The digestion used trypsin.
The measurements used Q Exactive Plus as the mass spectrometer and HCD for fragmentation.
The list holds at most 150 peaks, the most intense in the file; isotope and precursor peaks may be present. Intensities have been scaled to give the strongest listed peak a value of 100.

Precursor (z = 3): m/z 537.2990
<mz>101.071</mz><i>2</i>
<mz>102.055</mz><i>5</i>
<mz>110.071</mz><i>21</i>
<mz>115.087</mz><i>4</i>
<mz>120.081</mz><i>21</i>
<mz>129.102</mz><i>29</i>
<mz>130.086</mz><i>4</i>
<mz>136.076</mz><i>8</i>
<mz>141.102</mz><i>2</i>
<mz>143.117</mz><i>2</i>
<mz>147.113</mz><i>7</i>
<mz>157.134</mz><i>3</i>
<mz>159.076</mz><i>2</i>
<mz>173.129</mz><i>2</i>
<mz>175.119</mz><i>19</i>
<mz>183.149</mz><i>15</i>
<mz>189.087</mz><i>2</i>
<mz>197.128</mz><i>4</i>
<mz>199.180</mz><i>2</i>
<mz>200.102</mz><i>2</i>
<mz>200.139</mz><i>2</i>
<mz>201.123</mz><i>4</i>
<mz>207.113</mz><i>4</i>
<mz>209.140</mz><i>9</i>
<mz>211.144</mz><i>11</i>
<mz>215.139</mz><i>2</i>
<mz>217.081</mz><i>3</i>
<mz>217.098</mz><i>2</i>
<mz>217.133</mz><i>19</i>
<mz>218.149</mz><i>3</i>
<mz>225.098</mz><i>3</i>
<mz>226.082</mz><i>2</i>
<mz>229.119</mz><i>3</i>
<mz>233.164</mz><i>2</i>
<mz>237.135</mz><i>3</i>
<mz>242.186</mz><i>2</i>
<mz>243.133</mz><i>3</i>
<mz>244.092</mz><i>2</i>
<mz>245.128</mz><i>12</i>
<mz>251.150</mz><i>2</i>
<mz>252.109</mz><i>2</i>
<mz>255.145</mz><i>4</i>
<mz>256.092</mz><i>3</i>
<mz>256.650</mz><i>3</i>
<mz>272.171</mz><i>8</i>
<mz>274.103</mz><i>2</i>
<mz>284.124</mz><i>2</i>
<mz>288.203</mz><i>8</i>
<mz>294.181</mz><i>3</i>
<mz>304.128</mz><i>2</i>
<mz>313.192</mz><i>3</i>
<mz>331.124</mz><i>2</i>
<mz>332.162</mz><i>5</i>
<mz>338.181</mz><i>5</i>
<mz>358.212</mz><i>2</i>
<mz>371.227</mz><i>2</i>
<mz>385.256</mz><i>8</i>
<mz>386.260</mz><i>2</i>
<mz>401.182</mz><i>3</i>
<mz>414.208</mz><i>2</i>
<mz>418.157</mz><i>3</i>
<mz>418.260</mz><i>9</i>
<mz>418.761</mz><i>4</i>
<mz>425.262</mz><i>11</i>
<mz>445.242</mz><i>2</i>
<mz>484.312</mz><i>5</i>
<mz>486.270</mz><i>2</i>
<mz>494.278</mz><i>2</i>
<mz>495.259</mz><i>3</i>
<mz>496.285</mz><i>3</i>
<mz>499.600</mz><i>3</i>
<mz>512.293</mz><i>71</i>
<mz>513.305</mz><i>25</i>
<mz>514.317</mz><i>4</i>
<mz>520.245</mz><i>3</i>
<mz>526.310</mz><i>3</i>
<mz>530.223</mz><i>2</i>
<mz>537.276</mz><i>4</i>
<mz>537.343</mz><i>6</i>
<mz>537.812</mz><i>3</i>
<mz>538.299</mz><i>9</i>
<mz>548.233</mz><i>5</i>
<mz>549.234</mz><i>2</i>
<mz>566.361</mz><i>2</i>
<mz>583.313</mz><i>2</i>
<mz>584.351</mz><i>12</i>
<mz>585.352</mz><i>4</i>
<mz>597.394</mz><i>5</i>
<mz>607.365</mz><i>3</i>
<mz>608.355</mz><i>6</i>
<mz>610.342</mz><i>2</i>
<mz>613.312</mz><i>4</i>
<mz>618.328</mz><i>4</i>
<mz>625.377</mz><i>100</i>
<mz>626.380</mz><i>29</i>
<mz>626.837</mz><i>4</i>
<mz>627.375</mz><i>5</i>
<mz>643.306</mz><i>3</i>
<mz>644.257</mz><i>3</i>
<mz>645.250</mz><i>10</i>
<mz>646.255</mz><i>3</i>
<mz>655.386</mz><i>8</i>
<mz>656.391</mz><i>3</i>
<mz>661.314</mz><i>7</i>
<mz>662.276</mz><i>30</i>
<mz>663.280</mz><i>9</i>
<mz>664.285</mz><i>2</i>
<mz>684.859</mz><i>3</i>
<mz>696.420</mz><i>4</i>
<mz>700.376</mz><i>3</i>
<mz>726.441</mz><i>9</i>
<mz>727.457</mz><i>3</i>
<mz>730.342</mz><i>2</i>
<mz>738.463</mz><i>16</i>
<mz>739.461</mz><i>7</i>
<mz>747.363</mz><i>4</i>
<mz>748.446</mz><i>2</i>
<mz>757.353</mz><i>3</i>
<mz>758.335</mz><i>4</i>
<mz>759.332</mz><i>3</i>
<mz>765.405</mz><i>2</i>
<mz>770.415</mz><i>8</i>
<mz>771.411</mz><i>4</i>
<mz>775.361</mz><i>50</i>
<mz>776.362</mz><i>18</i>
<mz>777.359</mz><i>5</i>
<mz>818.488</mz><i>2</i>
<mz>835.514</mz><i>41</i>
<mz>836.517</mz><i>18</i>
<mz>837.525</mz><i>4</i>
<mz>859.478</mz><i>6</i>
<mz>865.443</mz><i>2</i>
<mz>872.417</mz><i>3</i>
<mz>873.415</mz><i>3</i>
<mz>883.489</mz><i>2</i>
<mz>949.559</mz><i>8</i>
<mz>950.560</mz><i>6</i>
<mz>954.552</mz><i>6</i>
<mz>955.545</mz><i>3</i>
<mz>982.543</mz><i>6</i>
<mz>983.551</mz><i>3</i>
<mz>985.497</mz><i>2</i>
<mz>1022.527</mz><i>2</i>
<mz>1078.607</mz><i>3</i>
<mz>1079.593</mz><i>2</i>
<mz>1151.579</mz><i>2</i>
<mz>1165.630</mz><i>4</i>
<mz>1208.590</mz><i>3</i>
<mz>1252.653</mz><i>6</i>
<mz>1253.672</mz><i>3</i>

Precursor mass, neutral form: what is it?
1608.875 Da; that is (m/z − 1.00728) times 3.

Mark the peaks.
175.119: y1+ | 288.203: y2+ | 425.262: y3+ | 512.293: y4+ | 256.650: y4++ | 625.377: y5+ | 313.192: y5++ | 738.463: y6+ | 835.514: y7+ | 418.260: y7++ | 949.559: y8+ | 1078.607: y9+ | 1165.630: y10+ | 583.313: y10++ | 1252.653: y11+ | 626.837: y11++ | 700.376: y12++ | 499.600: y13+++ | 211.144: b2+ | 358.212: b3+ | 445.242: b4+ | 661.314: b6+ | 775.361: b7+ | 872.417: b8+ | 985.497: b9+ | 494.278: y4-H2O+ | 607.365: y5-H2O+ | 608.355: y5-NH3+ | 818.488: y7-NH3+ | 618.328: y11-NH3++ | 643.306: b6-H2O+ | 757.353: b7-H2O+ | 758.335: b7-NH3+ | 183.149: a2+ | 747.363: a7+ | 173.129: internal IS-CO | 189.087: internal SE-CO | 201.123: internal IS | 217.081: internal SE | 217.133: internal PF-CO | 225.098: internal SH | 226.082: internal EN-H2O | 244.092: internal EN | 245.128: internal PF | 251.150: internal HI | 331.124: internal SEN | 332.162: internal PFS | 338.181: internal ISH | 418.157: internal SSEN | 548.233: internal PFSSE | 662.276: internal PFSSEN | 102.055: imm(E) | 110.071: imm(H) | 120.081: imm(F) | 418.761: y7++ isotope | 549.234: internal PFSSE isotope | 626.380: y5+ isotope | 663.280: internal PFSSEN isotope | 664.285: internal PFSSEN 2nd isotope | 739.461: y6+ isotope | 759.332: b7-NH3+ isotope | 776.362: b7+ isotope | 777.359: b7+ 2nd isotope | 836.517: y7+ isotope | 837.525: y7+ 2nd isotope | 873.415: b8+ isotope | 950.560: y8+ isotope

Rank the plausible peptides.
1. IPFSSENPLISHIR 90%